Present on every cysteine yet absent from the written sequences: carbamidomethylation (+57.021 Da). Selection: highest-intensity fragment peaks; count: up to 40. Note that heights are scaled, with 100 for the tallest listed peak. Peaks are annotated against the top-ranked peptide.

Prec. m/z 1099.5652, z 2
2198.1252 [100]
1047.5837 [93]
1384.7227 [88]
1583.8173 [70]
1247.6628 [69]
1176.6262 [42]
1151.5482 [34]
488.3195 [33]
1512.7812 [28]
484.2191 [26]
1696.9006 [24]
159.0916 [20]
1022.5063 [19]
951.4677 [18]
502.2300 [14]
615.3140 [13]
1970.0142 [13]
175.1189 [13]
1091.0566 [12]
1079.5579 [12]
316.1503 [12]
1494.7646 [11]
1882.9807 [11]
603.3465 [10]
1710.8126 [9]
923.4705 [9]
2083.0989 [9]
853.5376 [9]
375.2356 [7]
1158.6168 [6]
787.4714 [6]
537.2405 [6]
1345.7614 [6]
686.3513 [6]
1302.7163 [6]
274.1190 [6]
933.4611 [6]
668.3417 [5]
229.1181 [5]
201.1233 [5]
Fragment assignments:
m/z 175.1189: y1
m/z 375.2356: y3
m/z 488.3195: y4
m/z 603.3465: y5
m/z 787.4714: y7
m/z 1047.5837: y9
m/z 1176.6262: y10
m/z 1247.6628: y11
m/z 1384.7227: y12
m/z 1512.7812: y13
m/z 1583.8173: y14
m/z 1696.9006: y15
m/z 1882.9807: y16
m/z 1970.0142: y17
m/z 2083.0989: y18
m/z 229.1181: b2
m/z 316.1503: b3
m/z 502.2300: b4
m/z 615.3140: b5
m/z 686.3513: b6
m/z 951.4677: b8
m/z 1022.5063: b9
m/z 1151.5482: b10
m/z 1710.8126: b15
m/z 1158.6168: y10-H2O
m/z 1494.7646: y13-H2O
m/z 484.2191: b4-H2O
m/z 668.3417: b6-H2O
m/z 933.4611: b8-H2O
m/z 201.1233: a2
m/z 923.4705: a8
m/z 1091.0566: prec-NH3^2+
m/z 2198.1252: prec
m/z 274.1190: SW internal
m/z 159.0916: imm. W
Candidates:
- DLSWIAQHAEPYAIDITVR | confident, 99%
PTMs: none; Matched intensity: 96%; Bond coverage: 15 of 18; Observed mass: 2197.116 Da

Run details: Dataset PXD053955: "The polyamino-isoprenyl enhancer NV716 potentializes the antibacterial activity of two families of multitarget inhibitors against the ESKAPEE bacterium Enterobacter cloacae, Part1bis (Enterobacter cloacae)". Sample origin: Enterobacter cloacae. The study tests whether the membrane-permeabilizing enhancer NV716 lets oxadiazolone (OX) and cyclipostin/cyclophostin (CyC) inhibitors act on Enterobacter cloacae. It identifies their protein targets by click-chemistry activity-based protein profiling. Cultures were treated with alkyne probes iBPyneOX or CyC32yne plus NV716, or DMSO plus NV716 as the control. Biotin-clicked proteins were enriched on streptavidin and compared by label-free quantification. Sample details: strain: ATCC 23355; material: cell lysate; extract: streptavidin enrichment of click-labelled proteins. The sample was digested using trypsin. Mass spectrometer used: Q Exactive Plus. These are deconvoluted peaks, so an ion of higher charge, the precursor included, can appear at its 1+ m/z.